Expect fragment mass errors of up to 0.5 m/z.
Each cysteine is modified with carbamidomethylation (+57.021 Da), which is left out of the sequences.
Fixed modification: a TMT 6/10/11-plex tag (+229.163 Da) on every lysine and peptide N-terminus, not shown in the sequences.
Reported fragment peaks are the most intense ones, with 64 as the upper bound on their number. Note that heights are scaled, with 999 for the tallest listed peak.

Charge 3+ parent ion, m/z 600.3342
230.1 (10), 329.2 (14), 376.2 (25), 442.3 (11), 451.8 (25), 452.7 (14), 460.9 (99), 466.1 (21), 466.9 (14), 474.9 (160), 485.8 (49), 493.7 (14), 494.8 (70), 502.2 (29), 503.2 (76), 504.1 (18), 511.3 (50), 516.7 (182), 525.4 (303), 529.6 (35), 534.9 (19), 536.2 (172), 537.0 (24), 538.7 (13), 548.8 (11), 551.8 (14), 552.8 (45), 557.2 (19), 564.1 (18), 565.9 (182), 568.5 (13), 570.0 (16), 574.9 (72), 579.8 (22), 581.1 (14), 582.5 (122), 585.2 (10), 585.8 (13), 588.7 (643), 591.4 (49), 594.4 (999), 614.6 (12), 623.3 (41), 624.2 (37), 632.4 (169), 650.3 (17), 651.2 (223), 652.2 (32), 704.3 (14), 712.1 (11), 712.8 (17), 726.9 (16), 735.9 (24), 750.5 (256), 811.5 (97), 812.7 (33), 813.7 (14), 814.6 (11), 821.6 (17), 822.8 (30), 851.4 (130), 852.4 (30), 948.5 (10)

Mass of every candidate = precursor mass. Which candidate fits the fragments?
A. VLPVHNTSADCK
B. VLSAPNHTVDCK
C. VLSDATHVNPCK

Final answer: B, VLSAPNHTVDCK.

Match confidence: 99%
Assignments: y1 = 376.2 | b7^2 = 474.9 | y6-H2O^2 = 485.8 | y6^2 = 494.8 | b3-H2O = 511.3 | b8-H2O^2 or b8-NH3^2 = 516.7 | b8^2 = 525.4 | y2 = 536.2 | b9-H2O^2 = 565.9 | b9^2 = 574.9 | b4-H2O = 582.5 | y8-H2O^2 = 591.4 | p-H2O^3 = 594.4 | b10-H2O^2 = 623.3 | b10^2 = 632.4 | y3 = 651.2 | y3 M+1 = 652.2 | y11^2 = 735.9 | y4 = 750.5 | b6 = 811.5 | y5 = 851.4 | y5 M+1 = 852.4